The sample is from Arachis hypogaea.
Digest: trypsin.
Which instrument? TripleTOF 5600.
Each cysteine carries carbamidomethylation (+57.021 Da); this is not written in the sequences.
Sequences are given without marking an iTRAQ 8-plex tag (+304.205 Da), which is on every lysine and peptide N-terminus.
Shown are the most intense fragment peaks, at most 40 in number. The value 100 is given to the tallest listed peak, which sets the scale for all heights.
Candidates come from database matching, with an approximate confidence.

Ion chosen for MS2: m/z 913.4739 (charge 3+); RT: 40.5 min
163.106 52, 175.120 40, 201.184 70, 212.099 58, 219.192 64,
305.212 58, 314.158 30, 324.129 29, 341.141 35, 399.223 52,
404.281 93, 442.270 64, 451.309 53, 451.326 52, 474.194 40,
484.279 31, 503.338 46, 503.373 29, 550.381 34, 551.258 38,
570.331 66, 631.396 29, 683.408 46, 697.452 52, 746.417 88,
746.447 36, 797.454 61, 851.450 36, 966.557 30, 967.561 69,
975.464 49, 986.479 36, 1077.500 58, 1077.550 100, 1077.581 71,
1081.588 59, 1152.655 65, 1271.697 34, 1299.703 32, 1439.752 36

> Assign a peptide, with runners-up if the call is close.
HGAINLGQGFPNFDGPDFVK [0.99]

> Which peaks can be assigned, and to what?
tag ion	305.212
b1+	442.270
y1+	451.326
int. PNFD	474.194
b7++	484.279
y2+	550.381
b3+	570.331
b4+	683.408
y3+	697.452
b5+	797.454
y6+	966.557
b7+	967.561
y7+	1081.588
b9+	1152.655
b10+	1299.703
y10+	1439.752

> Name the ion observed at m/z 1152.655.
m/z 1152.655 corresponds to b9+, i.e. the first 9 residues (HGAINLGQG), charge 1+.